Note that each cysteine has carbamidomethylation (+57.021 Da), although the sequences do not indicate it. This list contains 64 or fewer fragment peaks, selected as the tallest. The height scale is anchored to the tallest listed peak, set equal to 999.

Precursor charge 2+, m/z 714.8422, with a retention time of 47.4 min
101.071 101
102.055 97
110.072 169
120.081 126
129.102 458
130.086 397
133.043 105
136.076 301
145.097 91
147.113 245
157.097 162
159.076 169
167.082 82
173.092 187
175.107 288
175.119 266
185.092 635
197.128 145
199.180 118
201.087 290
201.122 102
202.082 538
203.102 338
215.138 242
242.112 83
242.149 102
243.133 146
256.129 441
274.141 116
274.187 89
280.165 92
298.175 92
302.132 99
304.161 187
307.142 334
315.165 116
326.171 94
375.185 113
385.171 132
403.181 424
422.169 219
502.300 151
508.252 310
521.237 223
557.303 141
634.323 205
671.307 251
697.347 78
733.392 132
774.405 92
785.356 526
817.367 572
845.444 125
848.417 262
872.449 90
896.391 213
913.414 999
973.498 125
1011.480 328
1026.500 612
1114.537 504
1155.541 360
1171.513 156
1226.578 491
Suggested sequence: TTAEIQNYGFER [secure]
Chemical formula: C62H93N17O22; Monoisotopic mass: 1427.6681 Da; Share of listed intensity explained: 55%; Cleavages seen: 9 of 11; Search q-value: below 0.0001; Neutral mass: 1427.670 Da; Order taken from the database: G9-F10
Annotation:
  175.119 y(1)+ +R
  304.161 y(2)+ +E
  508.252 y(4)+ +GF
  671.307 y(5)+ +Y
  785.356 y(6)+ +N
  913.414 y(7)+ +Q
  1026.500 y(8)+ +I
  1155.541 y(9)+ +E
  1226.578 y(10)+ +A
  203.102 b(2)+ +TT
  274.141 b(3)+ +A
  403.181 b(4)+ +E
  896.391 y(7)-NH3+
  185.092 b(2)-H2O+
  256.129 b(3)-H2O+
  385.171 b(4)-H2O+
  175.107 a(2)+
  375.185 a(4)+
  145.097 internal-TA-CO
  173.092 internal-TA
  201.087 internal-AE
  215.138 internal-EI-CO
  242.149 internal-IQ
  243.133 internal-EI
  302.132 internal-TAE
  101.071 immonium Q
  102.055 immonium E
  120.081 immonium F
  136.076 immonium Y

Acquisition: Sample origin: Nasonia vitripennis. Enzyme used for proteolysis: trypsin. MS/MS acquired on Q Exactive HF.